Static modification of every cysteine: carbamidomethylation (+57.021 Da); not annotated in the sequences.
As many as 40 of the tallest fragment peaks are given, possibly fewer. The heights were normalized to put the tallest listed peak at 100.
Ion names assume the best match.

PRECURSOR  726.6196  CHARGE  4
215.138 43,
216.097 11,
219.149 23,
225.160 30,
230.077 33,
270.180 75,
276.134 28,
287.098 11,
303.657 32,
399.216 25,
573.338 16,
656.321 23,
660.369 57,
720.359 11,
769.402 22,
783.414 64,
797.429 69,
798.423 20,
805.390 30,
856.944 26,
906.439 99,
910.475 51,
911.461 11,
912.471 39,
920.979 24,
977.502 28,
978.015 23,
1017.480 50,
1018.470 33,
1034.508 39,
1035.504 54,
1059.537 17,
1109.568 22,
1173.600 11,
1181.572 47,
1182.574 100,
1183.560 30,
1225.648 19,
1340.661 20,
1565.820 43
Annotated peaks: b2 (215.138), int. DNG (287.098), y7++ (399.216), y5 (573.338), int. PKDSEV (656.321), y6 (660.369), y14++ (783.414), y7 (797.429), y15++ (856.944), y16-NH3++ (912.471), y16++ (920.979), y19++ (1109.568), y21++ (1173.600), y11 (1225.648), y12 (1340.661), y14 (1565.820)
Proposed peptides:
1) LTNDNGATYIQFPKDSEVIHSGQLQK (probable)
Theoretical neutral mass: 2902.4461 Da | Error: +1.1 ppm | Explained intensity: 36% | Cleavages seen: 11 of 25 | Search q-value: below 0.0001 | Observed mass: 2902.449 Da

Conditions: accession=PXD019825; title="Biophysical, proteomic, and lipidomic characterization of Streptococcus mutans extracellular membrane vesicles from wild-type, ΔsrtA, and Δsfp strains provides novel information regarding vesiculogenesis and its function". The sample under study is from Streptococcus mutans serotype C. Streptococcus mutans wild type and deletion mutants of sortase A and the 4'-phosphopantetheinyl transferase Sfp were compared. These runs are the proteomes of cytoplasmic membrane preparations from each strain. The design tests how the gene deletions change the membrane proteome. Recorded for this sample: material: cytoplasmic membrane; medium: Terleckyj defined medium; genotype: wild type. Digest: trypsin. MS/MS acquired on Q Exactive HF.